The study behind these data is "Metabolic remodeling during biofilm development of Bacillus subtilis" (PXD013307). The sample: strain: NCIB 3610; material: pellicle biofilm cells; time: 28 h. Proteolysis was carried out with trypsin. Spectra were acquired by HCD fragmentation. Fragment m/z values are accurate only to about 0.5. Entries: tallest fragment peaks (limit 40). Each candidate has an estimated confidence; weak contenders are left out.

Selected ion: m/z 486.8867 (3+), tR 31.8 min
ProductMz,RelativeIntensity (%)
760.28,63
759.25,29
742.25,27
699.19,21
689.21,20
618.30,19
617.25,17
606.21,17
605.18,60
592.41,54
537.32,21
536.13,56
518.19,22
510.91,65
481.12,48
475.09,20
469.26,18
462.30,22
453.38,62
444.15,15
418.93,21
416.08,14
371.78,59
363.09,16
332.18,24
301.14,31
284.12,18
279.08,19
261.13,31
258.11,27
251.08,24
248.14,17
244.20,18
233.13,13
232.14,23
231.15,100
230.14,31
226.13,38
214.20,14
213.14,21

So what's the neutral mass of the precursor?
(m/z − 1.00728) × 3 = 1457.638 Da.

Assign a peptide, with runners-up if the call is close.
1. QFYDYHSWANK, 99%

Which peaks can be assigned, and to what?
| m/z | ion |
|---|---|
| 261.13 | y2 |
| 332.18 | y3 |
| 518.19 | y4 |
| 605.18 | y5 |
| 742.25 | y6 |
| 371.78 | y6²⁺ |
| 453.38 | y7²⁺ |
| 510.91 | y8²⁺ |
| 592.41 | y9²⁺ |
| 258.11 | b2-H2O |
| 536.13 | b4-H2O |
| 699.19 | b5-H2O |
| 462.30 | b7-H2O²⁺ |
| 248.14 | a2 or y6³⁺ |
| 444.15 | y7-H2O²⁺ or y10³⁺ |
| 481.12 | precursor-H2O³⁺ |
| 537.32 | b4-H2O iso1 |
| 606.21 | y5 iso1 |

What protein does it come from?
Uncharacterized protein YisT (yisT, O07939), residues 6 to 16.

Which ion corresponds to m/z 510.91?
The ion observed at m/z 510.91 is y8²⁺. It represents the last 8 residues (DYHSWANK), charge 2+.